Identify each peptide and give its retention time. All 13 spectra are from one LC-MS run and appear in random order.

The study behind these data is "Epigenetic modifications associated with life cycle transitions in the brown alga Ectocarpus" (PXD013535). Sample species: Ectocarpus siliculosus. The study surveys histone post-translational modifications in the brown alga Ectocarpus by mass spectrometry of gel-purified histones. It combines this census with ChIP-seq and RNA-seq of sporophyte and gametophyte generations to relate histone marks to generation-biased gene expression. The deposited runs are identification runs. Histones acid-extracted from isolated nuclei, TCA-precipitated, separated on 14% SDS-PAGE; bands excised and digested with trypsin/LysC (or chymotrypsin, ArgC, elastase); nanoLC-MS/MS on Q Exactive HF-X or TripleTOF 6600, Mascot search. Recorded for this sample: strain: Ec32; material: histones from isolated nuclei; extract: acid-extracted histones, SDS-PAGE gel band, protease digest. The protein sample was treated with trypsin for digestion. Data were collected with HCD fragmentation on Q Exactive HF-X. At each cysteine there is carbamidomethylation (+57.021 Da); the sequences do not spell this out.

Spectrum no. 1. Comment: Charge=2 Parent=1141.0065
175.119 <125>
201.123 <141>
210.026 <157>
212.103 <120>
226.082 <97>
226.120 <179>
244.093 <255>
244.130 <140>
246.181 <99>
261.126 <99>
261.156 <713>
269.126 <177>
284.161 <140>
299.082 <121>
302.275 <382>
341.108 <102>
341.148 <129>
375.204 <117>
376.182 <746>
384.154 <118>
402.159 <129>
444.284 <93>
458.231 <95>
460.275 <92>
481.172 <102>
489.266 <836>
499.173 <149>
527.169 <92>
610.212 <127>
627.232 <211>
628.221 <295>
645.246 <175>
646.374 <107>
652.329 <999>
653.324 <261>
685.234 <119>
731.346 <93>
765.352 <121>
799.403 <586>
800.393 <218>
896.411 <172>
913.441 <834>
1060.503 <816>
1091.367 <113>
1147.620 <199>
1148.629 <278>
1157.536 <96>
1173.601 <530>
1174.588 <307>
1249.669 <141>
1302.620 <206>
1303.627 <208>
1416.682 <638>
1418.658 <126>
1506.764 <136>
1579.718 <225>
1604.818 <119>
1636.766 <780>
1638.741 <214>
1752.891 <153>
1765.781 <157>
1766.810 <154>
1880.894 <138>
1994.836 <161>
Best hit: GTQDNEGYNELFNFYLDNK
ID confidence: firm
Fragment matches:
| m/z | ion |
|---|---|
| 261.156 | y2 +NK |
| 376.182 | y3 +D |
| 489.266 | y4 +L |
| 652.329 | y5 +Y |
| 799.403 | y6 +F |
| 913.441 | y7 +N |
| 1060.503 | y8 +F |
| 1173.601 | y9 +L |
| 1302.620 | y10 +E |
| 1416.682 | y11 +N |
| 1579.718 | y12 +Y |
| 1636.766 | y13 +G |
| 1765.781 | y14 +E |
| 402.159 | b4 |
| 645.246 | b6 +NE |
| 244.130 | y2-NH3 |
| 896.411 | y7-NH3 |
| 269.126 | b3-H2O |
| 384.154 | b4-H2O |
| 499.173 | b5-NH3 |
| 627.232 | b6-H2O |
| 628.221 | b6-NH3 |
| 685.234 | b7-NH3 |
| 244.093 | int. QD |
| 375.204 | int. LFN |
| 1303.627 | y10 iso1 |
Recorded at 87.9 min

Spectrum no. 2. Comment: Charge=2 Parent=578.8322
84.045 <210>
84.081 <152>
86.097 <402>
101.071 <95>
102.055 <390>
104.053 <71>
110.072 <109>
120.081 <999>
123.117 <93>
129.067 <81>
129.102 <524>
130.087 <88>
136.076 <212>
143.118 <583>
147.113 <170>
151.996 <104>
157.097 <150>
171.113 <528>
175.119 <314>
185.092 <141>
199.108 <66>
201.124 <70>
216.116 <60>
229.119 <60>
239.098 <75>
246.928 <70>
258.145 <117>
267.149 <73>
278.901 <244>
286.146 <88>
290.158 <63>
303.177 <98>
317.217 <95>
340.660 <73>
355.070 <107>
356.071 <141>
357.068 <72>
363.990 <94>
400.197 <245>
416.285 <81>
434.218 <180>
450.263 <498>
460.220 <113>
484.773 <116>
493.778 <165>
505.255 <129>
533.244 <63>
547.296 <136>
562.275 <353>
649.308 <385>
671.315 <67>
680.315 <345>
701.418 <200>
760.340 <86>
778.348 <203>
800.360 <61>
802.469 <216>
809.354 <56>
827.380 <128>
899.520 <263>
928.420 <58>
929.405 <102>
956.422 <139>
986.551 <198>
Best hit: AVSPTGEVVGLK
ID confidence: firm
Fragment matches:
| m/z | ion |
|---|---|
| 147.113 | y1 +K |
| 317.217 | y3 +GL |
| 416.285 | y4 +V |
| 701.418 | y7 +GEV |
| 802.469 | y8 +T |
| 899.520 | y9 +P |
| 450.263 | y9++ |
| 986.551 | y10 +S |
| 493.778 | y10++ |
| 171.113 | b2 +AV |
| 258.145 | b3 +S |
| 129.102 | y1-H2O |
| 130.087 | y1-NH3 |
| 484.773 | y10-H2O++ |
| 143.118 | a2 |
| 84.045 | imm E-H2O |
| 84.081 | imm K-NH3 |
| 86.097 | imm L/I |
| 102.055 | imm E |
Recorded at 46.6 min

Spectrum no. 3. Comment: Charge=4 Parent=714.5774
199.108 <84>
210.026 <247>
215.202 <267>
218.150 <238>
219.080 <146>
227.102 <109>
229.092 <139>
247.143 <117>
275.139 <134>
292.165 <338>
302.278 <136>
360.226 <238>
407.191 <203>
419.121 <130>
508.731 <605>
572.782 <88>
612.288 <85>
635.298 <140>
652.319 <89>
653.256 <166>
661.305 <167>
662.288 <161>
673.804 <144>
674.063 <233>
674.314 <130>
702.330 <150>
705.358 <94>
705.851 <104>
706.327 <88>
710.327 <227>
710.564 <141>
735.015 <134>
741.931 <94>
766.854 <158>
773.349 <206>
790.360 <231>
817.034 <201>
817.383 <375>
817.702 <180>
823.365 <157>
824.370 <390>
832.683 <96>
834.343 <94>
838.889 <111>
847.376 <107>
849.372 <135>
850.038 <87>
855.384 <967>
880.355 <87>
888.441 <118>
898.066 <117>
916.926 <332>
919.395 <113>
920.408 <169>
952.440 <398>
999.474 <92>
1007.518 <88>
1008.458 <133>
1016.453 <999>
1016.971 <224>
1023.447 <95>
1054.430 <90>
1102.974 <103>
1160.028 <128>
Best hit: YKDMDGLEAGKDETGTKPEEGEDAAAK
ID confidence: firm
Fragment matches:
| m/z | ion |
|---|---|
| 218.150 | y2 +AK |
| 360.226 | y4 +AA |
| 661.305 | y7 +GED |
| 790.360 | y8 +E |
| 919.395 | y9 +E |
| 1016.453 | y10 +P |
| 508.731 | y10++ |
| 572.782 | y11++ +K |
| 702.330 | y14++ +TGT |
| 766.854 | y15++ +E |
| 824.370 | y16++ +D |
| 916.926 | y18++ +GK |
| 952.440 | y19++ +A |
| 635.298 | y19+++ |
| 1016.971 | y20++ +E |
| 735.015 | y22+++ +GL |
| 773.349 | y23+++ +D |
| 817.034 | y24+++ +M |
| 855.384 | y25+++ +D |
| 898.066 | y26+++ +K |
| 292.165 | b2 +YK |
| 407.191 | b3 +D |
| 653.256 | b5 +MD |
| 823.365 | b7 +GL |
| 1023.447 | b9 +EA |
| 662.288 | b12++ +GKD |
| 920.408 | b17++ |
| 832.683 | b23+++ |
| 1008.458 | y20-NH3++ |
| 275.139 | b2-NH3 |
| 847.376 | b16-H2O++ |
| 710.327 | prec-NH3++++ |
| 199.108 | int. PE-CO |
| 227.102 | int. PE |
| 419.121 | int. DMDG |
Recorded at 32.7 min

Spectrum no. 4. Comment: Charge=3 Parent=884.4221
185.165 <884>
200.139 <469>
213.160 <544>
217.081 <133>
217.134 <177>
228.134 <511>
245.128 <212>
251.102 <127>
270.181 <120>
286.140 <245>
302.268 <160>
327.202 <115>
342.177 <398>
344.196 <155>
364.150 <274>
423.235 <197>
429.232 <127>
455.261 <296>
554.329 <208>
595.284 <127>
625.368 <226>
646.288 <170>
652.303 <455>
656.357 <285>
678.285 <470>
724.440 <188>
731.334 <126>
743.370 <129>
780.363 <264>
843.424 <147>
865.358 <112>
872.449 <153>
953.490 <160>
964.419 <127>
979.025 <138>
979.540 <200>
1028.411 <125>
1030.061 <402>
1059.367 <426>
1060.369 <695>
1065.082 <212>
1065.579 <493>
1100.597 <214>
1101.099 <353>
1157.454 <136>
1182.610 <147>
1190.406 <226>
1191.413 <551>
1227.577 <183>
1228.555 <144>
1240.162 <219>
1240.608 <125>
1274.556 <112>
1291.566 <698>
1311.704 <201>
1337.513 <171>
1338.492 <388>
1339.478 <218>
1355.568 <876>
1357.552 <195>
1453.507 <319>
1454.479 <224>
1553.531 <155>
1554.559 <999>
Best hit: NINIVAVNDPFVPTEYM(+15.99)NYM(+15.99)FK
ID confidence: firm
Fragment matches:
| m/z | ion |
|---|---|
| 865.358 | y6 |
| 1157.454 | y8 +EY |
| 1355.568 | y10 +PT |
| 678.285 | y10++ |
| 964.419 | y15++ |
| 228.134 | b2 +NI |
| 342.177 | b3 +N |
| 455.261 | b4 +I |
| 554.329 | b5 +V |
| 625.368 | b6 +A |
| 724.440 | b7 +V |
| 1291.566 | y10-CH4SO |
| 646.288 | y10-CH4SO++ |
| 200.139 | a2 |
| 270.181 | int. VAV |
| 327.202 | int. NIV |
| 344.196 | int. PFV |
Recorded at 89.1 min

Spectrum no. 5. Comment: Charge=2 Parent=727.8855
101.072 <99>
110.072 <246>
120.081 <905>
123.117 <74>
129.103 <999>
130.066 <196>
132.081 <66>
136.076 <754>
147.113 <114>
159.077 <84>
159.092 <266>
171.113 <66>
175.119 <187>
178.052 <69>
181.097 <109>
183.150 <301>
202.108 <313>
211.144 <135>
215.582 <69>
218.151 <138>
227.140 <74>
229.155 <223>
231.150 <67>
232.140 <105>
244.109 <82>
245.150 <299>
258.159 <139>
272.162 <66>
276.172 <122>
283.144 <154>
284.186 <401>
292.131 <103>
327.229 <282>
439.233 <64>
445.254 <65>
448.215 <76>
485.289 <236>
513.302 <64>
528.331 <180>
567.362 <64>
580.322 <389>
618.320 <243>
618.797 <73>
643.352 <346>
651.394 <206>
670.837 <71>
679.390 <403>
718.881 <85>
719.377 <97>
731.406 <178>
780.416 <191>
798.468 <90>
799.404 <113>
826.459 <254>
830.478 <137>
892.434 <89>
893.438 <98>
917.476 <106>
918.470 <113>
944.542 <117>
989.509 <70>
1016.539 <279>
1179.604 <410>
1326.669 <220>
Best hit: KFYGEVLGLSEGR
ID confidence: firm
Fragment matches:
| m/z | ion |
|---|---|
| 175.119 | y1 +R |
| 232.140 | y2 +G |
| 448.215 | y4 +SE |
| 618.320 | y6 +GL |
| 731.406 | y7 +L |
| 830.478 | y8 +V |
| 1016.539 | y10 +GE |
| 1179.604 | y11 +Y |
| 1326.669 | y12 +F |
| 276.172 | b2 +KF |
| 439.233 | b3 +Y |
| 258.159 | b2-H2O |
| 718.881 | prec-H2O++ |
| 719.377 | prec-NH3++ |
| 120.081 | imm F |
| 136.076 | imm Y |
Recorded at 53.4 min

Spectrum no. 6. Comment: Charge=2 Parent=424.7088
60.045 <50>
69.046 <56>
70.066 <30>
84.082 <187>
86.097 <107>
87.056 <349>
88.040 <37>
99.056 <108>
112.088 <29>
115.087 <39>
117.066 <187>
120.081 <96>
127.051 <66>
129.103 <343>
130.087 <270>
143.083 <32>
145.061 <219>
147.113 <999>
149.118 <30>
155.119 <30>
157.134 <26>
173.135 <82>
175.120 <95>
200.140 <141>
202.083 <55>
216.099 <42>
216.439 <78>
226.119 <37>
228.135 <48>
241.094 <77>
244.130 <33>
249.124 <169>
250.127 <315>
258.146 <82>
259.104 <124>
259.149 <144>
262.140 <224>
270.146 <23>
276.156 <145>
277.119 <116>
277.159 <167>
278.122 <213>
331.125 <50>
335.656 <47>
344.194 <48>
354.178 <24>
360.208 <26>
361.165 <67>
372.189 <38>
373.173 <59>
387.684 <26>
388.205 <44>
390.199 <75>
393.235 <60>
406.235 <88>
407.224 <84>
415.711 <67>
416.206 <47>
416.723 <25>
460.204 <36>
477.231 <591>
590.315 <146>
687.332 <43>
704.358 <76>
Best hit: GSNISQDK
ID confidence: firm
Fragment matches:
| m/z | ion |
|---|---|
| 147.113 | y1 +K |
| 262.140 | y2 +D |
| 390.199 | y3 +Q |
| 477.231 | y4 +S |
| 590.315 | y5 +I |
| 704.358 | y6 +N |
| 145.061 | b2 +GS |
| 259.104 | b3 +N |
| 372.189 | b4 +I |
| 129.103 | y1-H2O |
| 130.087 | y1-NH3 |
| 244.130 | y2-H2O |
| 373.173 | y3-NH3 |
| 460.204 | y4-NH3 |
| 687.332 | y6-NH3 |
| 387.684 | y7-NH3++ |
| 127.051 | b2-H2O |
| 241.094 | b3-H2O |
| 354.178 | b4-H2O |
| 117.066 | a2 |
| 344.194 | a4 |
| 200.140 | int. NI-CO |
| 202.083 | int. SN |
| 216.099 | int. SQ |
| 228.135 | int. NI |
| 331.125 | int. SQD |
| 60.045 | imm S |
| 84.082 | imm K-NH3 |
| 86.097 | imm L/I |
| 87.056 | imm N |
| 88.040 | imm D |
Recorded at 16.2 min

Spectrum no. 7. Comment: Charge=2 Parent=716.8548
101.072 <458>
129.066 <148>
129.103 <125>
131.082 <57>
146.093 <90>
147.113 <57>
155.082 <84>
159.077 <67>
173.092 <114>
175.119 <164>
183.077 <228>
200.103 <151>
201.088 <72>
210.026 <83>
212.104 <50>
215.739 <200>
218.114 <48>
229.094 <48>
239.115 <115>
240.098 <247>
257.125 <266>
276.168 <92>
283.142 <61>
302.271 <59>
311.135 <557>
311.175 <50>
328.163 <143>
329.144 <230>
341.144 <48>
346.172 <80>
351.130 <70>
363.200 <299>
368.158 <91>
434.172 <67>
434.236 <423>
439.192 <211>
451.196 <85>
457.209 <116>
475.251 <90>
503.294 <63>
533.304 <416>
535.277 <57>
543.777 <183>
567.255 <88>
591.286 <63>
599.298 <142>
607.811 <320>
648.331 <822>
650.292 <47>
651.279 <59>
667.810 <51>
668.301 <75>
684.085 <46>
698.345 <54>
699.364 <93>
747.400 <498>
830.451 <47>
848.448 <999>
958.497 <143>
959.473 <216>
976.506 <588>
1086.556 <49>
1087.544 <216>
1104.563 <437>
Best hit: EAQQQTVDVASTR
ID confidence: firm
Fragment matches:
| m/z | ion |
|---|---|
| 175.119 | y1 +R |
| 276.168 | y2 +T |
| 363.200 | y3 +S |
| 434.236 | y4 +A |
| 533.304 | y5 +V |
| 648.331 | y6 +D |
| 747.400 | y7 +V |
| 848.448 | y8 +T |
| 976.506 | y9 +Q |
| 1104.563 | y10 +Q |
| 201.088 | b2 +EA |
| 329.144 | b3 +Q |
| 457.209 | b4 +Q |
| 346.172 | y3-NH3 |
| 958.497 | y9-H2O |
| 959.473 | y9-NH3 |
| 1086.556 | y10-H2O |
| 1087.544 | y10-NH3 |
| 543.777 | y10-H2O++ |
| 607.811 | y11-H2O++ |
| 183.077 | b2-H2O |
| 311.135 | b3-H2O |
| 439.192 | b4-H2O |
| 567.255 | b5-H2O |
| 668.301 | b6-H2O |
| 173.092 | a2 |
| 131.082 | int. AS-CO |
| 159.077 | int. AS |
| 200.103 | int. AQ |
| 257.125 | int. QQ |
| 328.163 | int. AQQ |
| 101.072 | imm Q |
Recorded at 29.5 min

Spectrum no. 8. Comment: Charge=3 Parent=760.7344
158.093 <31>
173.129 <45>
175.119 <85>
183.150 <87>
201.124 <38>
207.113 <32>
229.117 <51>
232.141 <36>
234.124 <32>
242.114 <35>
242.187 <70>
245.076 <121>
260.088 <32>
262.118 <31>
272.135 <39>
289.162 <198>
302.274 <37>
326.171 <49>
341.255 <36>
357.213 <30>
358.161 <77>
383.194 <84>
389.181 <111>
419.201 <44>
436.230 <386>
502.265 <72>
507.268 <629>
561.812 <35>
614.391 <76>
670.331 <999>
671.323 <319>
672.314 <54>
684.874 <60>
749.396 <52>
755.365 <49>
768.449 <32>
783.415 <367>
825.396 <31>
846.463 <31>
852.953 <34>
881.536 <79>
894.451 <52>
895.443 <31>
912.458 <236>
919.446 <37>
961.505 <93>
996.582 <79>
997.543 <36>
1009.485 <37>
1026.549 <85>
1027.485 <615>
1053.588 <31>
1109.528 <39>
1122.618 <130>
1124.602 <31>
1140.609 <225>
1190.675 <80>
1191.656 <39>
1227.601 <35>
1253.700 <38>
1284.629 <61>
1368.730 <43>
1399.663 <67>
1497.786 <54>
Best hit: LKVTTAGPIDGSIDELYAFGGR
ID confidence: firm
Fragment matches:
| m/z | ion |
|---|---|
| 175.119 | y1 +R |
| 232.141 | y2 +G |
| 289.162 | y3 +G |
| 436.230 | y4 +F |
| 507.268 | y5 +A |
| 670.331 | y6 +Y |
| 783.415 | y7 +L |
| 912.458 | y8 +E |
| 1027.485 | y9 +D |
| 1227.601 | y11 +SI |
| 1284.629 | y12 +G |
| 1399.663 | y13 +D |
| 242.187 | b2 +LK |
| 341.255 | b3 +V |
| 614.391 | b6 +TTA |
| 768.449 | b8 +GP |
| 881.536 | b9 +I |
| 996.582 | b10 +D |
| 1053.588 | b11 +G |
| 1140.609 | b12 +S |
| 1253.700 | b13 +I |
| 1368.730 | b14 +D |
| 684.874 | b14++ |
| 1497.786 | b15 +E |
| 749.396 | b15++ |
| 158.093 | y1-NH3 |
| 272.135 | y3-NH3 |
| 419.201 | y4-NH3 |
| 894.451 | y8-H2O |
| 895.443 | y8-NH3 |
| 1009.485 | y9-H2O |
| 825.396 | y16-NH3++ |
| 1122.618 | b12-H2O |
| 561.812 | b12-H2O++ |
| 173.129 | int. VT-CO |
| 201.124 | int. VT |
| 229.117 | int. ID |
| 245.076 | int. DE |
| 260.088 | int. DGS |
| 262.118 | int. FGG |
| 326.171 | int. PID |
| 358.161 | int. IDE |
| 383.194 | int. GPID |
Recorded at 77.1 min

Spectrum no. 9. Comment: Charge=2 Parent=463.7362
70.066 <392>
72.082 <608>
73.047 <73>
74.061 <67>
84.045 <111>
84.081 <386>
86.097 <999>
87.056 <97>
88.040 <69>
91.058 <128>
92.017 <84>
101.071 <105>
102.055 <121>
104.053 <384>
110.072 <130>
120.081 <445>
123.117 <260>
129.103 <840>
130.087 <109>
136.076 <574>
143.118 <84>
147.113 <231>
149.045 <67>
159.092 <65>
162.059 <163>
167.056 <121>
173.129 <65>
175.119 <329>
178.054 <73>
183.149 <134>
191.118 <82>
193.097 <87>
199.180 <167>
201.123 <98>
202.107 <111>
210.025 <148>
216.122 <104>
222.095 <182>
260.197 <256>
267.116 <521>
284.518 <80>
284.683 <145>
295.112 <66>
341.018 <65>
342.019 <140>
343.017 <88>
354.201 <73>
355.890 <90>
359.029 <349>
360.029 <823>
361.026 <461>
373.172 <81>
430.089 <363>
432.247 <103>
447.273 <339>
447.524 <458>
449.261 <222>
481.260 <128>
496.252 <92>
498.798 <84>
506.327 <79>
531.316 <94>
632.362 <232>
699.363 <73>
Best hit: MYTVGDIK
ID confidence: firm
Fragment matches:
| m/z | ion |
|---|---|
| 147.113 | y1 +K |
| 260.197 | y2 +I |
| 432.247 | y4 +GD |
| 531.316 | y5 +V |
| 632.362 | y6 +T |
| 295.112 | b2 +MY |
| 129.103 | y1-H2O |
| 130.087 | y1-NH3 |
| 267.116 | a2 |
| 373.172 | int. TVGD |
| 72.082 | imm V |
| 74.061 | imm T |
| 84.081 | imm K-NH3 |
| 86.097 | imm L/I |
| 88.040 | imm D |
| 104.053 | imm M |
| 136.076 | imm Y |
Recorded at 43.5 min

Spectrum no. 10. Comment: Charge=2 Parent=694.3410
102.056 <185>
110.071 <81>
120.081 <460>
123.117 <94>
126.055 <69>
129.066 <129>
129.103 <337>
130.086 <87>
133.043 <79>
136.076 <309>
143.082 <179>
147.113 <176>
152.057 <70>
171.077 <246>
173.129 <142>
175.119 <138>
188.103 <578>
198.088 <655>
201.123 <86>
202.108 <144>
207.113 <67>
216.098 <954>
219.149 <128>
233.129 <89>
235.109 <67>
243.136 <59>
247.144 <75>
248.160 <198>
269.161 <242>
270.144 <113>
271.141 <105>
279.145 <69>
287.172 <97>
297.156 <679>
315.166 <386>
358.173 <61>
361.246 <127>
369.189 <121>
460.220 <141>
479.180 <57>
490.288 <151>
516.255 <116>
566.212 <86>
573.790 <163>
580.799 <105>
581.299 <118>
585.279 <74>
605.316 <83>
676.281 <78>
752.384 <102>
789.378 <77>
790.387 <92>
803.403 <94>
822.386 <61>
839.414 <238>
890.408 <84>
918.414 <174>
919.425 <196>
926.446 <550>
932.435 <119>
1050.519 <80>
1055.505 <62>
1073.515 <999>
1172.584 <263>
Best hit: NTVFSSFDEITK
ID confidence: firm
Fragment matches:
| m/z | ion |
|---|---|
| 147.113 | y1 +K |
| 248.160 | y2 +T |
| 361.246 | y3 +I |
| 490.288 | y4 +E |
| 605.316 | y5 +D |
| 752.384 | y6 +F |
| 839.414 | y7 +S |
| 926.446 | y8 +S |
| 1073.515 | y9 +F |
| 1172.584 | y10 +V |
| 216.098 | b2 +NT |
| 315.166 | b3 +V |
| 129.103 | y1-H2O |
| 130.086 | y1-NH3 |
| 822.386 | y7-NH3 |
| 1055.505 | y9-H2O |
| 198.088 | b2-H2O |
| 297.156 | b3-H2O |
| 188.103 | a2 |
| 287.172 | a3 |
| 173.129 | int. TV-CO |
| 201.123 | int. TV |
| 207.113 | int. FS-CO |
| 219.149 | int. VF-CO |
| 235.109 | int. FS |
| 243.136 | int. EI |
| 247.144 | int. VF |
| 479.180 | int. SFDE |
| 102.056 | imm E |
| 120.081 | imm F |
Recorded at 66.9 min

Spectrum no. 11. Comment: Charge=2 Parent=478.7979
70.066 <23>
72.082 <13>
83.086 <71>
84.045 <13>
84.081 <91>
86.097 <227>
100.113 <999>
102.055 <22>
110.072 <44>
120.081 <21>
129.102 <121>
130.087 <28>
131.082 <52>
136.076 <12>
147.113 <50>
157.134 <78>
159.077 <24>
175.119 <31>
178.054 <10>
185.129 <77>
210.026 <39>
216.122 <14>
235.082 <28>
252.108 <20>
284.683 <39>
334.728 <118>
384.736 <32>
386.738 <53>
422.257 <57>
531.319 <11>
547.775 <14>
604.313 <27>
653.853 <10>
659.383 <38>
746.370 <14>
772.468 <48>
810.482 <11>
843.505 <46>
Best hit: IAIQRVEK
ID confidence: firm
Fragment matches:
| m/z | ion |
|---|---|
| 147.113 | y1 +K |
| 659.383 | y5 |
| 772.468 | y6 +I |
| 386.738 | y6++ |
| 843.505 | y7 +A |
| 422.257 | y7++ |
| 185.129 | b2 +IA |
| 810.482 | b7 |
| 129.102 | y1-H2O |
| 130.087 | y1-NH3 |
| 157.134 | a2 |
| 72.082 | imm V |
| 84.045 | imm E-H2O |
| 84.081 | imm K-NH3 |
| 86.097 | imm L/I |
| 102.055 | imm E |
Recorded at 24.7 min

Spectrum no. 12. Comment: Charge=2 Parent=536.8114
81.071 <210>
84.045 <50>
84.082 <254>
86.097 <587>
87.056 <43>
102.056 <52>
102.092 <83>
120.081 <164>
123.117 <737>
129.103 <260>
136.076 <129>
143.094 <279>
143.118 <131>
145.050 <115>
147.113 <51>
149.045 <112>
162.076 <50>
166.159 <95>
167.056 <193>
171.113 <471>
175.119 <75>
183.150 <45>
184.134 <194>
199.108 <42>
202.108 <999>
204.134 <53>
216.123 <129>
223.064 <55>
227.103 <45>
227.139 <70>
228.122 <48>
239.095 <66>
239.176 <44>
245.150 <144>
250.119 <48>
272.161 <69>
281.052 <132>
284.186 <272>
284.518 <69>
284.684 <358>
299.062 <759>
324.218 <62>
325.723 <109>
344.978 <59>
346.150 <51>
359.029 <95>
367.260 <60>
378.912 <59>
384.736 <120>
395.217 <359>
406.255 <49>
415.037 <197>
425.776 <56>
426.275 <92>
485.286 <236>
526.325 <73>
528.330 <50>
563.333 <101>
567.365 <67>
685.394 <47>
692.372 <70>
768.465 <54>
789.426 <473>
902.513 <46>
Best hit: VALPEQFLR
ID confidence: firm
Fragment matches:
| m/z | ion |
|---|---|
| 175.119 | y1 +R |
| 563.333 | y4 +QFL |
| 692.372 | y5 +E |
| 789.426 | y6 +P |
| 395.217 | y6++ |
| 902.513 | y7 +L |
| 171.113 | b2 +VA |
| 143.118 | a2 |
| 84.045 | imm E-H2O |
| 86.097 | imm L/I |
| 102.056 | imm E |
| 120.081 | imm F |
Recorded at 64.4 min

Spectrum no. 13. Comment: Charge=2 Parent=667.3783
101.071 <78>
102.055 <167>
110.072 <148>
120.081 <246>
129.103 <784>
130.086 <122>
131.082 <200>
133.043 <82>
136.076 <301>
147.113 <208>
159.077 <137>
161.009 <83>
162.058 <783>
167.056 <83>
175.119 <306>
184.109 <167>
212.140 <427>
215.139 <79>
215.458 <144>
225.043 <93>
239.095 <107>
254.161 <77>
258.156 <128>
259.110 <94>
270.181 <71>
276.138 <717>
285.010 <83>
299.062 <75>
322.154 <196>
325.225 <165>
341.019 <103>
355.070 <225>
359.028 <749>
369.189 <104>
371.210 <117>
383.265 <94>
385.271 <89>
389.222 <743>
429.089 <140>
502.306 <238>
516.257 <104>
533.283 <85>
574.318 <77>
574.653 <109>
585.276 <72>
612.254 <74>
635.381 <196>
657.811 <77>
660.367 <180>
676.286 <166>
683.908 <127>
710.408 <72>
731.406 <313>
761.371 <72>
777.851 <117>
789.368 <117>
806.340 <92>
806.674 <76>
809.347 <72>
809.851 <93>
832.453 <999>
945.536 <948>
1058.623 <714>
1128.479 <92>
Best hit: M(+15.99)KLITASGLVER
ID confidence: firm
Fragment matches:
| m/z | ion |
|---|---|
| 175.119 | y1 +R |
| 660.367 | y6 |
| 731.406 | y7 +A |
| 832.453 | y8 +T |
| 945.536 | y9 +I |
| 1058.623 | y10 +L |
| 276.138 | b2 +M(+15.99)K |
| 389.222 | b3 +L |
| 502.306 | b4 +I |
| 212.140 | b2-CH4SO |
| 259.110 | b2-NH3 |
| 325.225 | b3-CH4SO |
| 371.210 | b3-H2O |
| 635.381 | prec-CH4SO++ |
| 270.181 | int. GLV |
| 102.055 | imm E |
Recorded at 41.4 min